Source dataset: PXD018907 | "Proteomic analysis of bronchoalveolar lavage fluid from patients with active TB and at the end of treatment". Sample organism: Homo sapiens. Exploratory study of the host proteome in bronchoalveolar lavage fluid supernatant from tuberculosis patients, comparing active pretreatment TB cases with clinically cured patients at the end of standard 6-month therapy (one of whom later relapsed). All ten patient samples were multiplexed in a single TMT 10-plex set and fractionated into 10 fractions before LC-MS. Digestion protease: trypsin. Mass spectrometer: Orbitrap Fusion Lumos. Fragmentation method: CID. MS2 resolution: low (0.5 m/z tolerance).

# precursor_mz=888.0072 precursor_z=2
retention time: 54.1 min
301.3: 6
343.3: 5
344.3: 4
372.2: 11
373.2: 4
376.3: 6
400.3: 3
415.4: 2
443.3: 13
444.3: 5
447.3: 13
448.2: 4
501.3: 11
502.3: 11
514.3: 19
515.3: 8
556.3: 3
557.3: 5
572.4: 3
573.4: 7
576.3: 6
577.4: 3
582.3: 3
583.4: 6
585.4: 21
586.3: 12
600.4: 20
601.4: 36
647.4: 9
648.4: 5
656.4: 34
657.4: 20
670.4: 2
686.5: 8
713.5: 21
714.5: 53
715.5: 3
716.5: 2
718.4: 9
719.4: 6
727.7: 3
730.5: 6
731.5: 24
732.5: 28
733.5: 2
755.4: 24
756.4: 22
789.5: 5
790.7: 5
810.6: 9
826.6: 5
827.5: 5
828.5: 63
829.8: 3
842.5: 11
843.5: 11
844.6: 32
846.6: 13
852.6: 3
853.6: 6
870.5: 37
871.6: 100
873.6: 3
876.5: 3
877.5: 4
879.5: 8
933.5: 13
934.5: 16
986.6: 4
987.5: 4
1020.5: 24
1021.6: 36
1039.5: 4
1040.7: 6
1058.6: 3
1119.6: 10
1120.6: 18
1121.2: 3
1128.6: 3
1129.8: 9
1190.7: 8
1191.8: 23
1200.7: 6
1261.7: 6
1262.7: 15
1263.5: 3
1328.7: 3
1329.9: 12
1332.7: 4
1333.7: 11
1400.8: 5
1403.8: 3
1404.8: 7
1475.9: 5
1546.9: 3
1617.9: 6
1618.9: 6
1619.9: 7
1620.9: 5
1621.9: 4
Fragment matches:
376.3: y1
447.3: y2
576.3: y3
647.4: y4
718.4: y5
789.5: y6
876.5: y7
933.5: y8
1020.5: y9
1119.6: y10
1190.7: y11
1261.7: y12
1332.7: y13
1403.8: y14
301.3: b1
372.2: b2
443.3: b3
514.3: b4
585.4: b5
656.4: b6
755.4: b7
842.5: b8
986.6: b10
1128.6: b12
1328.7: b14
1039.5: b11-H2O
415.4: a3
557.3: a5
373.2: b2 isotope
444.3: b3 isotope
448.2: y2 isotope
515.3: b4 isotope
577.4: y3 isotope
648.4: y4 isotope
Candidate: (tmt)-AAAAAAVSGSAAAEAK(tmt), 0.99
PTMs: a TMT 6/10/11-plex tag on the N-terminus and a TMT 6/10/11-plex tag on K16
Precursor error: +0.4 ppm
Explained intensity: 27%
Bond coverage: 15 of 15
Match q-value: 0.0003
Organism: Homo sapiens
Neutral mass: 1774.000 Da
Peptide ends: one end was not made by the enzyme